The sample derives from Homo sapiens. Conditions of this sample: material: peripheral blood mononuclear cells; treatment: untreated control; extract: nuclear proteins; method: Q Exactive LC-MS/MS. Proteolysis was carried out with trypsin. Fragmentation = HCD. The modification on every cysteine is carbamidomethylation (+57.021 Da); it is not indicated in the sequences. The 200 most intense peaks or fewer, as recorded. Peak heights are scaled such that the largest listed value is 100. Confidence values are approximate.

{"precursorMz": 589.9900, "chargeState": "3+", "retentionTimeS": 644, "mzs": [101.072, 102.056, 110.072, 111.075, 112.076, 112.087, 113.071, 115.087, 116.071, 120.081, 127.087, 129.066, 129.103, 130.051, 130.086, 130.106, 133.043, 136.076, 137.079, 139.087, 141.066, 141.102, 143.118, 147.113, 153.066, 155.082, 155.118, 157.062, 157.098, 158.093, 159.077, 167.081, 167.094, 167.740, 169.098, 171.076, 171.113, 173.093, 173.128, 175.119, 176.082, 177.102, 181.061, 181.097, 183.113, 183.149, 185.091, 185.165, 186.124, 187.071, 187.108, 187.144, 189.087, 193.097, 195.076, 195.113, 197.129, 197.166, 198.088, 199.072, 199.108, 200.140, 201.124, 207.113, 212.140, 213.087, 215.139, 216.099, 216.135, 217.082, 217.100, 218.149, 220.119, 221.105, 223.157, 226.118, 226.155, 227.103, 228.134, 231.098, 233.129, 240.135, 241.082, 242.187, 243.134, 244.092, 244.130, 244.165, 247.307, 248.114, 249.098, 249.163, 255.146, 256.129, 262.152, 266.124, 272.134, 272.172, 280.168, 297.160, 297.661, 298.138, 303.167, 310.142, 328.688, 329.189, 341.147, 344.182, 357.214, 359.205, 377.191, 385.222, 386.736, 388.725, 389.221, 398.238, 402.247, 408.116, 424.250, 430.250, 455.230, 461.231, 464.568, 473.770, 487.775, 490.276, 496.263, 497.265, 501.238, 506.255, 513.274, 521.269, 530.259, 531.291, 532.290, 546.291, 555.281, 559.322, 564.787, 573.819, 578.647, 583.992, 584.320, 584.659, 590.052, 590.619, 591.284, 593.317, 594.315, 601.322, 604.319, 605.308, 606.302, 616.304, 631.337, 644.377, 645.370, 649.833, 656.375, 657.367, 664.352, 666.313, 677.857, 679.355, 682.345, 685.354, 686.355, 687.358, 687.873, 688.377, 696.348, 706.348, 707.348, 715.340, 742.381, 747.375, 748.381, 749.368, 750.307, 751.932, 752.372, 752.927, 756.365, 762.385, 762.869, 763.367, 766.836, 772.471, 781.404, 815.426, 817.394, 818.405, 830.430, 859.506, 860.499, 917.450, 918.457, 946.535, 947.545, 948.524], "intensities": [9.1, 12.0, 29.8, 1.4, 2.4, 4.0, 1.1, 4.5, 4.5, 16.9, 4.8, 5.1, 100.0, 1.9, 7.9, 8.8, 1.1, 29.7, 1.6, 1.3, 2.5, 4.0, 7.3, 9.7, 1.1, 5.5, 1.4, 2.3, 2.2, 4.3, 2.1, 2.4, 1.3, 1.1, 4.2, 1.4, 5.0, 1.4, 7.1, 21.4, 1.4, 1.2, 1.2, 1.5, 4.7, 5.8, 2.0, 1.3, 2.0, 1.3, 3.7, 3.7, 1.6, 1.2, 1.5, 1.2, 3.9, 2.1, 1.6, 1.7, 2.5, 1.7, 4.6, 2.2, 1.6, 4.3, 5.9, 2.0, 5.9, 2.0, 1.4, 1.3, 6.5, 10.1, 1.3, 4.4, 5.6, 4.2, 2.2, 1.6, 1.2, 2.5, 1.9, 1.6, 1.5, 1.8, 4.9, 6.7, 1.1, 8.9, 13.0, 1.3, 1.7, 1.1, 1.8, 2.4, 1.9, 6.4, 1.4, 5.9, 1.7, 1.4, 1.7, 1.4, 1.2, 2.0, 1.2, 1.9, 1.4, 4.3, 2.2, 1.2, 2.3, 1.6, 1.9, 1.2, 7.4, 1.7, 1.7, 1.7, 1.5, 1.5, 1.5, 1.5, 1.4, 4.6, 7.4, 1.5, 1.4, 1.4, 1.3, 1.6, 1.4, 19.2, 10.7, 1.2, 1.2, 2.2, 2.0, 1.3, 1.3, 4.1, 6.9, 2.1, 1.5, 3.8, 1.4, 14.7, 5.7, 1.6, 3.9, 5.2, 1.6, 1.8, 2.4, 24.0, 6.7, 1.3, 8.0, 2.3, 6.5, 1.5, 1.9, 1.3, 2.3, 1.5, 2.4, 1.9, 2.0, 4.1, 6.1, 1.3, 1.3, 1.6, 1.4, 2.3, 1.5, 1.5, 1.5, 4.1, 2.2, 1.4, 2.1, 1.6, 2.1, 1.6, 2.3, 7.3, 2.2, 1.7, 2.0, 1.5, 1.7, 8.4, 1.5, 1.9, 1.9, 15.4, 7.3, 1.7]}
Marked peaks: y1 +R 175.119, y3 +LN 402.247, y4 +E 531.291, y5 +I 644.377, y6 +K 772.471, y6^2+ 386.736, y7 +S 859.506, y7^2+ 430.250, y8 +S 946.535, y8^2+ 473.770, y10^2+ +TV 573.819, y11^2+ +D 631.337, y12^2+ +L 687.873, y13^2+ +K 751.932, b2 +QH 266.124, y1-17 158.093, y2-17 272.134, y3-17 385.222, y4-18 513.274, b2-18 248.114, b2-17 249.098, b3-17 377.191, b4-17 490.276, b5-18 604.319, b5-17 605.308, b6-17 706.348, a1 101.072, precursor-18^3+ 583.992, precursor-17^3+ 584.320, internal SSK 303.167, internal KLD 357.214, imm E 102.056, imm H 110.072, imm R-17 112.087, imm H M+1 111.075, y4 M+1 532.290, precursor-17^3+ M+1 584.659, y8 M+1 947.545
Best match: QHKLDTVSSKIELNR (0.90)
Modified residues: none
Precursor mass error: -8.9 ppm
Explained intensity: 31%
Bonds covered: 11 of 14
Taxon: Homo sapiens